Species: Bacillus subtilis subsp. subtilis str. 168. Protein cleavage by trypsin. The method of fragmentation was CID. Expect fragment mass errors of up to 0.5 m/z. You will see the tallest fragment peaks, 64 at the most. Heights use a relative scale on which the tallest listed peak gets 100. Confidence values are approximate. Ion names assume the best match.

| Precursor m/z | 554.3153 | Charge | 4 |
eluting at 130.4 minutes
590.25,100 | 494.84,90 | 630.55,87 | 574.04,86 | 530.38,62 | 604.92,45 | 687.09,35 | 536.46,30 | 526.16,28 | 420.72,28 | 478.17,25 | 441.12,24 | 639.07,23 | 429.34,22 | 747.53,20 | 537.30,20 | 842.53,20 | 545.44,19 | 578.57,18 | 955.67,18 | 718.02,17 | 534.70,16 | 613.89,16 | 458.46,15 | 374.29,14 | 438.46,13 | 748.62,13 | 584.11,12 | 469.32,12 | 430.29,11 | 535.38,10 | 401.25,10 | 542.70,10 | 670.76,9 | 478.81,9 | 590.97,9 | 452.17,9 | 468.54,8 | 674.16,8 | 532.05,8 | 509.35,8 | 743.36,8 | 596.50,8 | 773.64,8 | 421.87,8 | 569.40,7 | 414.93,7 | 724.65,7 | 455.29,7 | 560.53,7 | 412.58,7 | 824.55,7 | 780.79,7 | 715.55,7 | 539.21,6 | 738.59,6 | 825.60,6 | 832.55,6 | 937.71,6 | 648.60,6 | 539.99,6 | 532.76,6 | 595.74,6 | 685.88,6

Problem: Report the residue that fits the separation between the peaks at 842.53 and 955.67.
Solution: For a gap of 113.14, the match is leucine or isoleucine (L/I), with residue mass 113.08.

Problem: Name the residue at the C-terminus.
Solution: Arginine (R)

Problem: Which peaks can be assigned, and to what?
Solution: y6 (747.53) | y6^2 (374.29) | y7^2 +Q (438.46) | y8^2 +I (494.84) | y9^2 +A (530.38) | y10^2 +S (574.04) | y11^2 +I (630.55) | y12^2 +I (687.09) | y16^3 (590.25) | b7 (743.36) | b8 +V (842.53) | b9 +I (955.67) | b11^2 +IS (578.57) | b12^2 +A (613.89) | y4-17 (536.46) | b8-18 (824.55) | b12-18^2 (604.92)

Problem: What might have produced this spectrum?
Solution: EGIFPQAVIISAIQPPHIQR [99%]

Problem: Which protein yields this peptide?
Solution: Surfactin synthase thioesterase subunit (srfAD, Q08788), residues 102 to 121.

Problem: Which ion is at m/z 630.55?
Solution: Assignment for m/z 630.55: y11^2, i.e. the last 11 residues (ISAIQPPHIQR), charge 2+.

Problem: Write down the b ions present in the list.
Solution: b7, b8, b9, b11 and b12.